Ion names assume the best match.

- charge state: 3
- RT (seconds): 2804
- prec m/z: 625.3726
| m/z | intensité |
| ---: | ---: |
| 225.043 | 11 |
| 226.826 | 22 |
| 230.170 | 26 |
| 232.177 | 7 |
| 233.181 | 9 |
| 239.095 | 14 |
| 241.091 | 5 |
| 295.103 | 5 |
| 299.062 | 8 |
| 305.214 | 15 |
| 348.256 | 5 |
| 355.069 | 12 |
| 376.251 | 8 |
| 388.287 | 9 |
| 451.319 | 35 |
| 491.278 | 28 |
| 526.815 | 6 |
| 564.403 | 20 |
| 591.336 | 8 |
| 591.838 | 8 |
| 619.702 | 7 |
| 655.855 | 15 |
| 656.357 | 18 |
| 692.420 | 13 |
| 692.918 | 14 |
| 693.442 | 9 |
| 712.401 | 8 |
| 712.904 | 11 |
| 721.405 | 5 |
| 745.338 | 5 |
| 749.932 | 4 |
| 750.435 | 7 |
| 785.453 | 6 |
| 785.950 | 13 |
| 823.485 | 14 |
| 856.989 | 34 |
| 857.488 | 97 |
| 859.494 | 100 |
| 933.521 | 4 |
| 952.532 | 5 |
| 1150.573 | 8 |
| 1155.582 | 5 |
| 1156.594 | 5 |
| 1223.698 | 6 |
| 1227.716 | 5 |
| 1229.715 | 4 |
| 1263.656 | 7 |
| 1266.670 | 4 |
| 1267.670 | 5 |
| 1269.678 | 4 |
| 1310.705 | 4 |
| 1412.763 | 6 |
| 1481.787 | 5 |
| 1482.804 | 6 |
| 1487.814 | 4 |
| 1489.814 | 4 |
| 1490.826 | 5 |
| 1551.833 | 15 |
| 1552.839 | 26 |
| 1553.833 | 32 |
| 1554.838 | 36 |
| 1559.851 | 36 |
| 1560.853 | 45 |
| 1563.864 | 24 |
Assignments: {"305.214": "intact tag", "348.256": "a1", "376.251": "b1", "451.319": "y1", "491.278": "b2", "526.815": "b4²⁺", "564.403": "y2", "591.336": "b5²⁺", "591.838": "b5²⁺ M+1", "619.702": "precursor-NH3³⁺", "655.855": "b6²⁺", "656.357": "b6²⁺ M+1", "692.420": "y6²⁺", "692.918": "y6²⁺ M+1", "693.442": "y3", "712.401": "b7²⁺", "712.904": "b7²⁺ M+1", "749.932": "y7²⁺", "750.435": "y7²⁺ M+1", "933.521": "y5-H2O", "1310.705": "b6"}
Sequence: (+304.21)-ADK(+304.21)EQ(+0.98)EIK(+304.21) 0.99
PTMs: a TMTpro tag on the N-terminus, a TMTpro tag on K3, deamidation on Q5 and a TMTpro tag on K8; Monoisotopic mass: 1873.0978 Da; Explained intensity: 26%; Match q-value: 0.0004; Protein match: Large ribosomal subunit protein uL10 (rplJ, Q6MJ05); Protein positions: 11-18

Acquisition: The digest was prepared with trypsin. MS/MS acquired on Orbitrap Fusion Lumos.